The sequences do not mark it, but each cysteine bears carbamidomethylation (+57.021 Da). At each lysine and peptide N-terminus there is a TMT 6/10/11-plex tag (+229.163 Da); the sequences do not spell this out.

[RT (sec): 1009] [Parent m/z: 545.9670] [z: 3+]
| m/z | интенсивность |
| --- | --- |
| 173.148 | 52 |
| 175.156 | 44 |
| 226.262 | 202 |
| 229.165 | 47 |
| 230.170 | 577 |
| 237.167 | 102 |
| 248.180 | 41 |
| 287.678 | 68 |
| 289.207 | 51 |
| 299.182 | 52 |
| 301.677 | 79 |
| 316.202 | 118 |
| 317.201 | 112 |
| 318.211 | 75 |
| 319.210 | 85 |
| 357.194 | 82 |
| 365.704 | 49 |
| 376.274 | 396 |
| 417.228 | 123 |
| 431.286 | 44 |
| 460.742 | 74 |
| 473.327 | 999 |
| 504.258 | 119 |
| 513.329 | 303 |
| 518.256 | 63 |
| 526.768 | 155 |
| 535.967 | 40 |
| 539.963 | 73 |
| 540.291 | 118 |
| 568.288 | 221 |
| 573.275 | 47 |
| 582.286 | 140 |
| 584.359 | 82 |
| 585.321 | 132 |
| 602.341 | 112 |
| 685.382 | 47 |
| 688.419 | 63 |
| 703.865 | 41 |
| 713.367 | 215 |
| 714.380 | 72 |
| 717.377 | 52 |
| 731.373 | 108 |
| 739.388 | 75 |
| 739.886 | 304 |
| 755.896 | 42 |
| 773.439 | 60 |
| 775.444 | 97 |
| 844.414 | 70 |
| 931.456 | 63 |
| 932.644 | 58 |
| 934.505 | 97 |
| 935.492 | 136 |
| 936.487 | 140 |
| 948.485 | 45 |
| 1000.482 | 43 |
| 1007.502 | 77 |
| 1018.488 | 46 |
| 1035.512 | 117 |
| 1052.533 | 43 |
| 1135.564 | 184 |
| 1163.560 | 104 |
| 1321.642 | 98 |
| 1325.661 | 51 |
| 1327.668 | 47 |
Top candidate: SREQMSSQPK (confidence 0.99)
Modified residues: only the fixed ones | Elemental formula: C62[13C]8H120N18[15N]2O22S | Monoisotopic mass: 1634.8816 Da | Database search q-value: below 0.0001 | Source protein: Anamorsin (CIAPIN1, Q6FI81) | Protein positions: 262-271 | Neutral mass: 1634.879 Da | Order not shown by the fragments: R2-E3
Explained peaks: {"y1": 376.274, "y2": 473.327, "y2++": 237.167, "y4": 688.419, "y5": 775.444, "b1": 317.201, "b3": 602.341, "b3++": 301.677, "b4++": 365.704, "b6": 948.485, "b7": 1035.512, "b7++": 518.256, "b8": 1163.560, "b8++": 582.286, "y3-NH3": 584.359, "b3-NH3": 585.321, "b4-NH3": 713.367, "b4-NH3++": 357.194, "b5-NH3": 844.414, "b6-NH3": 931.456, "b7-NH3": 1018.488, "b8-H2O++": 573.275, "a1": 289.207, "a8": 1135.564, "precursor-H2O+++": 539.963, "precursor-NH3+++": 540.291, "intact tag": 230.170}

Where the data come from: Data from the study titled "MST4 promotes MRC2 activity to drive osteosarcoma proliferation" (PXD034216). The sample originates from Homo sapiens. Sample details: strain: SaOS-2; material: osteosarcoma cells; tmt mix: MST4 overexpression and empty vector control, three replicates each. The peptides result from digestion with trypsin. Note that the data were acquired on Orbitrap Fusion with HCD fragmentation.